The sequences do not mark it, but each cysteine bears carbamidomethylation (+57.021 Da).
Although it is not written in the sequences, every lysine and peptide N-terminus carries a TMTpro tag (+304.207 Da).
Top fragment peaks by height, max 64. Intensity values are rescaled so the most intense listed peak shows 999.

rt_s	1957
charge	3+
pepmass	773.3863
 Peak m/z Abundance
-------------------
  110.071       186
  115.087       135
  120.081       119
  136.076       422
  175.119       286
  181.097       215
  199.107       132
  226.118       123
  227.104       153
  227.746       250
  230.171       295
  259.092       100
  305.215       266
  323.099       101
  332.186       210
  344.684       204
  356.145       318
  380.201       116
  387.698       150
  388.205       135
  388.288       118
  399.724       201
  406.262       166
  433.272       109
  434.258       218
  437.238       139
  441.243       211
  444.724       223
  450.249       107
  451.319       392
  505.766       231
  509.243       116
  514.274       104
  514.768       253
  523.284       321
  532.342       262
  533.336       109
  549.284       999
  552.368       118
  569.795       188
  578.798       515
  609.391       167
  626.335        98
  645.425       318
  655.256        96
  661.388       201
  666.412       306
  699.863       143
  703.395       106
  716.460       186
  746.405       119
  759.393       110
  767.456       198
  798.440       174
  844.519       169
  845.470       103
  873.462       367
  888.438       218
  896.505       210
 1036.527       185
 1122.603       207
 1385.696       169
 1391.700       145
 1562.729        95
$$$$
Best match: EDPQVYCPEETGGTK
Probability correct: 99%
Formula: C87[13C]14H158N20[15N]4O35S; Calculated mass: 2317.1393 Da; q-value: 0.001; Source protein: Non-lysosomal glucosylceramidase (GBA2, Q9HCG7); Residues: 24-38; Protein's organism: Homo sapiens; Neutral mass: 2317.137 Da; Order not shown by the fragments: P3-V5, P8-E9
Peak assignments: imm. Y 136.076; tag ion 305.215; int. PEE 356.145; a1 406.262; b1 434.258; y1 451.319; b2 549.284; y2 552.368; y3 609.391; y4 666.412; y5 767.456; a5 845.470; b5 873.462; y6 896.505; b6 1036.527; y8 1122.603

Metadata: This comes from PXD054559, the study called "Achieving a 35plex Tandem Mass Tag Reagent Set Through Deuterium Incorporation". Taxon: Homo sapiens. The study extends TMTpro isobaric tagging to a 35-plex set by adding deuterium-containing reporter variants, normalising non-deuterated and deuterated channels as separate sub-plexes joined by a bridge channel. The approach was applied to compare protein expression between human cell lines and to a cysteine chemoproteomics experiment for compounds binding Pin1 cysteine-113. Sample details: material: cells. Proteins were subjected to digestion with trypsin. Spectra were acquired by HCD fragmentation.